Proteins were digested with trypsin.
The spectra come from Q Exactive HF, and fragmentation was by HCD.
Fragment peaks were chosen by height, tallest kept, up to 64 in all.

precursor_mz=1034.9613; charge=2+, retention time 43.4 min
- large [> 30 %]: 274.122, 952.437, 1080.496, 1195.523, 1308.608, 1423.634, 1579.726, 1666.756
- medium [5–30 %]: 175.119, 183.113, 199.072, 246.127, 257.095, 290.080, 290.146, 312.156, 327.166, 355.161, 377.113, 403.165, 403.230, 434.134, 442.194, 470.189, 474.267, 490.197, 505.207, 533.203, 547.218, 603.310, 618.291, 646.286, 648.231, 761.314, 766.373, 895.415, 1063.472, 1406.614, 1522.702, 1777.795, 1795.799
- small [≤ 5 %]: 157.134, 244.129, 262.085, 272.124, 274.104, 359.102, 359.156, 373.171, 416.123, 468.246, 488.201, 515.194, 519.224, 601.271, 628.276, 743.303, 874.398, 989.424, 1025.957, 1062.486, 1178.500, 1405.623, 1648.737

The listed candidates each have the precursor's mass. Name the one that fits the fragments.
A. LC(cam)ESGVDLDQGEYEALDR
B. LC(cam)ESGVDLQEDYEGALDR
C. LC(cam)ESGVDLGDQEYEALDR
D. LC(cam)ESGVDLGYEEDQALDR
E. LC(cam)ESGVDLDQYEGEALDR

It is A, LC(cam)ESGVDLDQGEYEALDR. Series b and y, matched ions: 24 for A, 18 for B, 21 for C, 18 for D and 22 for E.

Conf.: 99%
Explained peaks: 175.12 (y1), 290.15 (y2), 403.23 (y3), 474.27 (y4), 603.31 (y5), 766.37 (y6), 895.42 (y7), 952.44 (y8), 1080.50 (y9), 1195.52 (y10), 1308.61 (y11), 1423.63 (y12), 1522.70 (y13), 1579.73 (y14), 1666.76 (y15), 1795.80 (y16), 274.12 (b2), 403.17 (b3), 490.20 (b4), 547.22 (b5), 646.29 (b6), 761.31 (b7), 874.40 (b8), 989.42 (b9), 1062.49 (y9-H2O), 1063.47 (y9-NH3), 1178.50 (y10-NH3), 1405.62 (y12-H2O), 1406.61 (y12-NH3), 1648.74 (y15-H2O), 1777.80 (y16-H2O), 628.28 (b6-H2O), 743.30 (b7-H2O), 246.13 (a2), 519.22 (a5), 618.29 (a6), 1025.96 (prec-H2O(2+)), 244.13 (SGV internal), 262.09 (C(cam)E-CO internal), 272.12 (GVD internal), 274.10 (ESG internal), 290.08 (C(cam)E internal), 359.10 (C(cam)ES-H2O internal), 359.16 (SGVD internal), 373.17 (ESGV internal), 377.11 (C(cam)ES internal), 434.13 (C(cam)ESG internal)